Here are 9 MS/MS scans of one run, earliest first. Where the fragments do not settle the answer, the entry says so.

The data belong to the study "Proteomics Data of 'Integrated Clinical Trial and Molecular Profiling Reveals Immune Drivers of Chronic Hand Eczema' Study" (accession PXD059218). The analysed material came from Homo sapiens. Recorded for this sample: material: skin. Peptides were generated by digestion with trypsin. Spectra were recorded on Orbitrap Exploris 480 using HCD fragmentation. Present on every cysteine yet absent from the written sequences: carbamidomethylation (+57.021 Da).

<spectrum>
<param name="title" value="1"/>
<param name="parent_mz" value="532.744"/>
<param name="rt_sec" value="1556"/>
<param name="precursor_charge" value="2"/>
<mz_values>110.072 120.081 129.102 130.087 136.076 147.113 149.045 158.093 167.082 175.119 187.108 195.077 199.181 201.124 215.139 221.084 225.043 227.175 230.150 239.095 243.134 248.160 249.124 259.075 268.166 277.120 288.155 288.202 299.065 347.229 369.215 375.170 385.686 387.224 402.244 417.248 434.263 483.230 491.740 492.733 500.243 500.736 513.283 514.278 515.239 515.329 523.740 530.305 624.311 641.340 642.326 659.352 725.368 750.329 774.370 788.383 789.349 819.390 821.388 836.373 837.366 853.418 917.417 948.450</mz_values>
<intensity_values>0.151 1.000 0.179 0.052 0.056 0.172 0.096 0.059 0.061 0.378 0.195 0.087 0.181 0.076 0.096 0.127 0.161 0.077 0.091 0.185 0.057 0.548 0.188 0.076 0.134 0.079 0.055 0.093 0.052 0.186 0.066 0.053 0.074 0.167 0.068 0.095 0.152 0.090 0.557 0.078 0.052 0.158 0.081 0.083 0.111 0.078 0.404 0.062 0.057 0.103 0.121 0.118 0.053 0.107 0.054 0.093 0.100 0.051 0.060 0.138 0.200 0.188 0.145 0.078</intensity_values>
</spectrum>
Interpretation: FEM[+15.9949]E[-18.0106]QNLR
Est. probability: 0.85
Other contenders: anything else (0.15)
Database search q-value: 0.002
Annotated peaks: 175.119 -> y1, 288.202 -> y2, 402.244 -> y3, 530.305 -> y4, 641.340 -> y5, 788.383 -> y6, 917.417 -> y7, 277.120 -> b2, 158.093 -> y1-NH3, 513.283 -> y4-NH3, 624.311 -> y5-NH3, 385.686 -> y6-H2O^2, 853.418 -> y7-CH4SO, 249.124 -> a2, 523.740 -> prec-H2O^2, 120.081 -> Imm-F

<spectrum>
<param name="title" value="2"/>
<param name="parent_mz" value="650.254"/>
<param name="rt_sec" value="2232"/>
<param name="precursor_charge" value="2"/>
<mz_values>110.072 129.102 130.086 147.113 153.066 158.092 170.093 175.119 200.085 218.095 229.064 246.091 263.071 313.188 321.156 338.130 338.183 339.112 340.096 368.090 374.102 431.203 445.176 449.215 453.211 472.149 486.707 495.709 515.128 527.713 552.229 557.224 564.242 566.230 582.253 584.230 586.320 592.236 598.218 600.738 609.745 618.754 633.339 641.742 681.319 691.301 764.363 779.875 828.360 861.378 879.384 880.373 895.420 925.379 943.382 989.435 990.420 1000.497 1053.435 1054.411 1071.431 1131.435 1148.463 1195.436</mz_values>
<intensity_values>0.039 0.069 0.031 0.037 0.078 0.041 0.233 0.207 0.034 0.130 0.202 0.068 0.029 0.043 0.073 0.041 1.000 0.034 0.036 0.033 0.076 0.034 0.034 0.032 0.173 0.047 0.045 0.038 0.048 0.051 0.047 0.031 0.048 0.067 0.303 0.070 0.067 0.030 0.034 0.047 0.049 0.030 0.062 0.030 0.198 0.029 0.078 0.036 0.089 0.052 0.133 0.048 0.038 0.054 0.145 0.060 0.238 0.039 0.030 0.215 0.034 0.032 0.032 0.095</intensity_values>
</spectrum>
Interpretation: N[-17.0265]MQDM[+15.9949]VEDYR
Est. probability: 0.60
Other contenders: NMQ[-17.0265]DM[+15.9949]VEDYR (0.15); anything else (0.25)
The peaks do not settle the modification site.
Annotated peaks under the best match: 175.119 -> y1, 338.183 -> y2, 453.211 -> y3, 582.253 -> y4, 681.319 -> y5, 828.360 -> y6, 943.382 -> y7, 229.064 -> b2, 472.149 -> b4, 158.092 -> y1-NH3, 321.156 -> y2-NH3, 564.242 -> y4-H2O, 764.363 -> y6-CH4SO, 879.384 -> y7-CH4SO, 925.379 -> y7-H2O, 1053.435 -> y8-H2O, 1054.411 -> y8-NH3, 527.713 -> y8-NH3^2, 339.112 -> b3-H2O, 340.096 -> b3-NH3, 641.742 -> prec-NH3^2, 263.071 -> DM[+15.9949] internal

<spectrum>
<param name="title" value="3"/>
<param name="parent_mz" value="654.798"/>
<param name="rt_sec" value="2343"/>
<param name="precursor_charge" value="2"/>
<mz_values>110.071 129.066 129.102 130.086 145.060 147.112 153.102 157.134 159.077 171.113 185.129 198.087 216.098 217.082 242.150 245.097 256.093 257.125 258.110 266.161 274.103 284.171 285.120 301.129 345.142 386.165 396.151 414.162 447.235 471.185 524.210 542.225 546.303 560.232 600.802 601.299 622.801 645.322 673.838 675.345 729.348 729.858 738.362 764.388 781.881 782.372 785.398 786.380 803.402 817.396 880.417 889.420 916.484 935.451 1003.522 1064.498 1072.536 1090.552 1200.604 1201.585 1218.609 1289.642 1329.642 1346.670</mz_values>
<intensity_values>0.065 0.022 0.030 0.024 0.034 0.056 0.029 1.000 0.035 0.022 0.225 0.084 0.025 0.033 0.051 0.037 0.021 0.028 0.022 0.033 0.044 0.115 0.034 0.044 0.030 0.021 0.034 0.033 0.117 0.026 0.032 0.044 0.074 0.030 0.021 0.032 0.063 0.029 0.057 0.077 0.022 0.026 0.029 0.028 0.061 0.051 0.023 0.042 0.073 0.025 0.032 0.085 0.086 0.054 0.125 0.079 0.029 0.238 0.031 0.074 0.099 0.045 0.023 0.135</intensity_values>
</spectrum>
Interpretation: PM[+15.9949]EGNFEEIAR
Est. probability: 0.25
Other contenders: P[+15.9949]MEGNFEEIAR (0.05); anything else (0.70)
The peaks do not settle the modification site.
Annotated peaks under the best match: 764.388 -> y6, 935.451 -> y8, 1064.498 -> y9, 245.097 -> b2, 622.801 -> prec-CH4SO^2

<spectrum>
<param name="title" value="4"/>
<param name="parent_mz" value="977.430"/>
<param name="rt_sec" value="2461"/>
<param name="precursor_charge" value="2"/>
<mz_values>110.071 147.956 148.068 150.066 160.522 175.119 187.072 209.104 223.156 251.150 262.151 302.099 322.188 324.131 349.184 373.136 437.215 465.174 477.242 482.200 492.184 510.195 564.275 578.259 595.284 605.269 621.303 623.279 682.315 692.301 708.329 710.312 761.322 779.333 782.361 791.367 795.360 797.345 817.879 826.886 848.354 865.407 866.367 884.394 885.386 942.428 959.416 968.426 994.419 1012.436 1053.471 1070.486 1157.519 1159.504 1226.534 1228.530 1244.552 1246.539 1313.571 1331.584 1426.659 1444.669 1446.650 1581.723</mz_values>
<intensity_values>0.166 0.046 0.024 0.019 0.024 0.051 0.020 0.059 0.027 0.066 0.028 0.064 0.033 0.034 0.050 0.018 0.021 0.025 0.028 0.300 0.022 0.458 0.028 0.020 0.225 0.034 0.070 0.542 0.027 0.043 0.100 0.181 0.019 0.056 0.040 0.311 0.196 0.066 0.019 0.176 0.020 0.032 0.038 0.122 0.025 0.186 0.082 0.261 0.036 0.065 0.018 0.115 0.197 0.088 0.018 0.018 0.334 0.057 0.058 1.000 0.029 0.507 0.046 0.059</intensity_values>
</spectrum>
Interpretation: GEDAHLSSSQFSSGSQSSR
Est. probability: 0.99
Other contenders: none
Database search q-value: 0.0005
Annotated peaks: 175.119 -> y1, 262.151 -> y2, 349.184 -> y3, 477.242 -> y4, 564.275 -> y5, 708.329 -> y7, 795.360 -> y8, 942.428 -> y9, 1070.486 -> y10, 1157.519 -> y11, 1244.552 -> y12, 1331.584 -> y13, 1444.669 -> y14, 1581.723 -> y15, 791.367 -> y15^2, 826.886 -> y16^2, 884.394 -> y17^2, 187.072 -> b2, 302.099 -> b3, 373.136 -> b4, 510.195 -> b5, 623.279 -> b6, 710.312 -> b7, 797.345 -> b8, 1012.436 -> b10, 1159.504 -> b11, 1246.539 -> b12, 1053.471 -> y10-NH3, 1226.534 -> y12-H2O, 1313.571 -> y13-H2O, 1426.659 -> y14-H2O, 782.361 -> y15-H2O^2, 817.879 -> y16-H2O^2, 492.184 -> b5-H2O, 605.269 -> b6-H2O, 692.301 -> b7-H2O, 779.333 -> b8-H2O, 866.367 -> b9-H2O, 994.419 -> b10-H2O, 1228.530 -> b12-H2O, 482.200 -> a5, 595.284 -> a6, 682.315 -> a7, 968.426 -> prec-H2O^2, 209.104 -> AH internal, 223.156 -> HL-CO internal, 251.150 -> HL internal, 322.188 -> AHL internal, 324.131 -> DAH internal, 437.215 -> DAHL internal, 110.071 -> Imm-H

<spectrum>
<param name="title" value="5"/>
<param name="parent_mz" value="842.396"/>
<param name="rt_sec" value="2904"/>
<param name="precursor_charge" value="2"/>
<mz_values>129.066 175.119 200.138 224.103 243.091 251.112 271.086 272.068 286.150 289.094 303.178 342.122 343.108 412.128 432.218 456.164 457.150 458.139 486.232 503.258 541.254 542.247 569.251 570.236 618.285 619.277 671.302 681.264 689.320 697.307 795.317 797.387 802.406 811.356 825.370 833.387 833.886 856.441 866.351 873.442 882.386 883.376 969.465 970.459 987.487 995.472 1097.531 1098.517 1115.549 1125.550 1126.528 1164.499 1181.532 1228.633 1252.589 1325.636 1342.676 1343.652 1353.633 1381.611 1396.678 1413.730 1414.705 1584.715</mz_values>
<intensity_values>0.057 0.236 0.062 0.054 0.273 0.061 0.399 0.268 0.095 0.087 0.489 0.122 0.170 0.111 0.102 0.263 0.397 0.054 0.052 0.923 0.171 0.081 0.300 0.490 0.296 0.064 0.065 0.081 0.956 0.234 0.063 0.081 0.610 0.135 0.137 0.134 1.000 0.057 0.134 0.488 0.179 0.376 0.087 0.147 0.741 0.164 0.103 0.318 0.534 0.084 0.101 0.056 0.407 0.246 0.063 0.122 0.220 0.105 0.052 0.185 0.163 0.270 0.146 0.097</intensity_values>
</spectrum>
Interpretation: unassigned

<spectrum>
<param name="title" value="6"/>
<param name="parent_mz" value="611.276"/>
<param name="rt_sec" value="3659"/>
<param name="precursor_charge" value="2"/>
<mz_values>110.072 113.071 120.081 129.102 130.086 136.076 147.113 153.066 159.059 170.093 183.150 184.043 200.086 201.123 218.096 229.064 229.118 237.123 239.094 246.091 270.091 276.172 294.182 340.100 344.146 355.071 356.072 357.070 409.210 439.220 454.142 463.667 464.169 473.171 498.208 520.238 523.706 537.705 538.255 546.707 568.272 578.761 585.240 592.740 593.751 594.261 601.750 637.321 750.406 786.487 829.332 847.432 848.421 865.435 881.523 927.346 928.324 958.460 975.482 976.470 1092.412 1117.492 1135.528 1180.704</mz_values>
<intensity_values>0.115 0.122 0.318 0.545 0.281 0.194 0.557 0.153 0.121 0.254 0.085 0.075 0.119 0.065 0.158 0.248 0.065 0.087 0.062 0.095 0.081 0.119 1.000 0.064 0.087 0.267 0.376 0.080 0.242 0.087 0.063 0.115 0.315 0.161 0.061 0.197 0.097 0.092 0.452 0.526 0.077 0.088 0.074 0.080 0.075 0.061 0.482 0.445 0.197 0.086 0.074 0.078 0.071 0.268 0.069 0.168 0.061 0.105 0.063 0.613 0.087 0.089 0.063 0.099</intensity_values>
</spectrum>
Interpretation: NME[-18.0106]DLVEDFK
Est. probability: 0.85
Other contenders: anything else (0.15)
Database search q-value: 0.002
Annotated peaks: 147.113 -> y1, 294.182 -> y2, 409.210 -> y3, 538.255 -> y4, 637.321 -> y5, 750.406 -> y6, 865.435 -> y7, 976.470 -> y8, 246.091 -> b2, 585.240 -> b5, 129.102 -> y1-H2O, 130.086 -> y1-NH3, 276.172 -> y2-H2O, 520.238 -> y4-H2O, 847.432 -> y7-H2O, 958.460 -> y8-H2O, 229.064 -> b2-NH3, 340.100 -> b3-NH3, 454.142 -> b4-H2O, 218.096 -> a2, 201.123 -> DL-CO internal, 229.118 -> DL internal, 344.146 -> VED internal, 439.220 -> E[-18.0106]DLV internal, 120.081 -> Imm-F

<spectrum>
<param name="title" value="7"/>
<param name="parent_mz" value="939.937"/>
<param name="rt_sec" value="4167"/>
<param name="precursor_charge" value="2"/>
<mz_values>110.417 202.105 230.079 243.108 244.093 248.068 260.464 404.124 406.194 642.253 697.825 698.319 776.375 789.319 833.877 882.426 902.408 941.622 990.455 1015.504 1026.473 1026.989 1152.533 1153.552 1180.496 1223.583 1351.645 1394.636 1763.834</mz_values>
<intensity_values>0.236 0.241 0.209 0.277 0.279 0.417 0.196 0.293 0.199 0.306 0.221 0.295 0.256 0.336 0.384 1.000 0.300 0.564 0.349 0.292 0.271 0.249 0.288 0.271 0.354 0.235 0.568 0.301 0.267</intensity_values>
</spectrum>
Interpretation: DPDSIGAAHLIFCCFR
Est. probability: 0.99
Other contenders: none
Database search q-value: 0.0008
Annotated peaks: 642.253 -> y4, 789.319 -> y5, 902.408 -> y6, 1015.504 -> y7, 1152.533 -> y8, 1223.583 -> y9, 1351.645 -> y11, 776.375 -> y13^2, 1763.834 -> y15, 882.426 -> y15^2

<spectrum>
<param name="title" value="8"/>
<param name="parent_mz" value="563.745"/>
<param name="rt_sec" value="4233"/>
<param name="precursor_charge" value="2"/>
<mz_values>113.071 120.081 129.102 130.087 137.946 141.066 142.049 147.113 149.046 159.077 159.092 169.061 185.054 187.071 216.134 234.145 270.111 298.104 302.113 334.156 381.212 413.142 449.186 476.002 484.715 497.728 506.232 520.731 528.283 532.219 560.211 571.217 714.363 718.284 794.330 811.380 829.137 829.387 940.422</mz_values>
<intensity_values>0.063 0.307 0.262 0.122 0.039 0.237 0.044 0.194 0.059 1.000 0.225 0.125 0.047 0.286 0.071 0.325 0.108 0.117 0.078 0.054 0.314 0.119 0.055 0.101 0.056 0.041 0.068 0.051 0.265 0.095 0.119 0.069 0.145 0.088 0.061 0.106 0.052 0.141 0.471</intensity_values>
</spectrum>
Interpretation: DAE[-18.0106]DWFFSK
Est. probability: 0.75
Other contenders: DAED[-18.0106]WFFSK (0.10); D[-18.0106]AEDWFFSK (0.05)
The peaks do not settle the modification site.
Annotated peaks under the best match: 147.113 -> y1, 234.145 -> y2, 381.212 -> y3, 528.283 -> y4, 714.363 -> y5, 829.387 -> y6, 940.422 -> y7, 506.232 -> y8^2, 187.071 -> b2, 298.104 -> b3, 129.102 -> y1-H2O, 130.087 -> y1-NH3, 216.134 -> y2-H2O, 811.380 -> y6-H2O, 169.061 -> b2-H2O, 159.077 -> a2, 270.111 -> a3, 302.113 -> DW internal, 334.156 -> WF internal, 413.142 -> E[-18.0106]DW internal, 560.211 -> E[-18.0106]DWF internal, 120.081 -> Imm-F, 159.092 -> Imm-W

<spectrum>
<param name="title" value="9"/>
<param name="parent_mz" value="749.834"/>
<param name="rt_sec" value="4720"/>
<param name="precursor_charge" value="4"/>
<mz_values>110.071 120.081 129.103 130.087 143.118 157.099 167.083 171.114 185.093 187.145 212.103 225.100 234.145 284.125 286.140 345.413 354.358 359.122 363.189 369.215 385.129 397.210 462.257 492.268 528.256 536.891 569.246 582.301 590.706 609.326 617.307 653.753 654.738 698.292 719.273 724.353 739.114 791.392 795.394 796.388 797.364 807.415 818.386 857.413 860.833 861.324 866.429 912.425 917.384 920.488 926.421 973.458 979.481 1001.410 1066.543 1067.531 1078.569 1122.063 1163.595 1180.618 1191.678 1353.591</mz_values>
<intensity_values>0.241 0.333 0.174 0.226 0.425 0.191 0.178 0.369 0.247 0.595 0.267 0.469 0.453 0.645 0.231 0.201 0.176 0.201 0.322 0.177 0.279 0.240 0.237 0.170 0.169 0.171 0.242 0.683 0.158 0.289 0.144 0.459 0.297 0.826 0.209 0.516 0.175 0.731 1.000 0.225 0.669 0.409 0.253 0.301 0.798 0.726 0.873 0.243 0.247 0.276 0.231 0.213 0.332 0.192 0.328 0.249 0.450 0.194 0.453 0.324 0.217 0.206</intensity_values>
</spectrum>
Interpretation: SHCIAEVENDEMPADLPSLAADFVESK + a sodium ion in place of a proton (+21.982 Da) (site open)
Est. probability: 0.90
Other contenders: none
Annotated peaks: 234.145 -> y2, 363.189 -> y3, 462.257 -> y4, 609.326 -> y5, 724.353 -> y6, 795.394 -> y7, 866.429 -> y8, 1066.543 -> y10, 1163.595 -> y11, 582.301 -> y11^2, 225.100 -> b2, 385.129 -> b3, 569.246 -> b5, 698.292 -> b6, 797.364 -> b7, 653.753 -> b11^2, 719.273 -> b12^2, 860.833 -> b15^2, 917.384 -> b16^2, 129.103 -> y1-H2O, 130.087 -> y1-NH3, 157.099 -> PS-CO internal, 167.083 -> PS-H2O internal, 185.093 -> PS internal, 284.125 -> PAD internal, 369.215 -> PSLA internal, 397.210 -> PADL internal, 110.071 -> Imm-H, 120.081 -> Imm-F